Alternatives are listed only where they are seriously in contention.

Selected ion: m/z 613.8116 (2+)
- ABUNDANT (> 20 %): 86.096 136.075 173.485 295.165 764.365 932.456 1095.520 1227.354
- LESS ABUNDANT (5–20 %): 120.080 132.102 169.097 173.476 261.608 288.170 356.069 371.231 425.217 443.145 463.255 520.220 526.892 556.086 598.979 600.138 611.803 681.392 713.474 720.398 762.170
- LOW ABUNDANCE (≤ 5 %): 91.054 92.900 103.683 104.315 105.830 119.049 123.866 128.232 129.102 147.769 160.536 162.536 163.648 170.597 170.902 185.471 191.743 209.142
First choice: KLEDMFPAYL - very likely
Modifications: none; Precursor mass error: +2.7 ppm; Intensity explained: 61%; Backbone bonds with an ion: 4 of 9; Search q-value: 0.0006; Protein's organism: Homo sapiens; Precursor neutral mass: 1225.609 Da; Residues the ladder does not order: K1-E3, D4-F6, P7-A8
Assigned peaks: 86.10 (Imm-L/I) | 120.08 (Imm-F) | 132.10 (y1) | 136.08 (Imm-Y) | 169.10 (int PA) | 295.17 (y2) | 371.23 (b3) | 463.26 (y4) | 764.37 (b6) | 932.46 (b8) | 1095.52 (b9)

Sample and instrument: Sample species: Homo sapiens. Sample details: run type: fraction series; strain: SK-N-MC expressing HLA-A*02:01; material: cells; health: Ewing sarcoma; treatment: untreated; extract: HLA class I peptides (bb7.2 immunoprecipitation); fraction: 6. No protease step here; the peptides were measured undigested. Data acquired on Orbitrap Fusion.